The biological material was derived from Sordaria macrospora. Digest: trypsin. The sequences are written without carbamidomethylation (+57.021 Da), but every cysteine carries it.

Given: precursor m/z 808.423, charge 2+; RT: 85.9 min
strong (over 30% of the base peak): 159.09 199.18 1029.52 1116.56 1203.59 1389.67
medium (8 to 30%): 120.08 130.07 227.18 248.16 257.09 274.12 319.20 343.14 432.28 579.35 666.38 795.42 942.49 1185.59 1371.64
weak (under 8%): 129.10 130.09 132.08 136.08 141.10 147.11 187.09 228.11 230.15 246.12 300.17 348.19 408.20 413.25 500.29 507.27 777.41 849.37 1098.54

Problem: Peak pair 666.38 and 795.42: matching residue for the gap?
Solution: The interval measures 129.04 and matches glutamate (E), residue mass 129.04.

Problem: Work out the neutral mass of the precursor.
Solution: First m/z − 1.00728, then × 2: 1614.831 Da.

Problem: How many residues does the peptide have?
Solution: 14 residues long.

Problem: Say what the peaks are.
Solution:
- immonium W, 159.09
- y11, 1203.59
- a2, 199.18
- y10, 1116.56
- y12, 1389.67
- y9, 1029.52
- y8, 942.49
- b2, 227.18
- y6, 666.38
- y7, 795.42
- y3, 319.20
- internal WS, 274.12
- y4, 432.28
- y2, 248.16
- y11-H2O, 1185.59
- y5, 579.35
- b4, 500.29
- y1, 147.11
- b3, 413.25
- y1-H2O, 129.10
- internal WS-CO, 246.12
- y10-H2O, 1098.54
- internal IW, 300.17
- internal SFL, 348.19
- y7-H2O, 777.41
- y1-NH3, 130.09
- y2-H2O, 230.15

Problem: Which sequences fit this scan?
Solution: LIWSSSFESFLATK
Est. probability: 0.99
Also possible: none in contention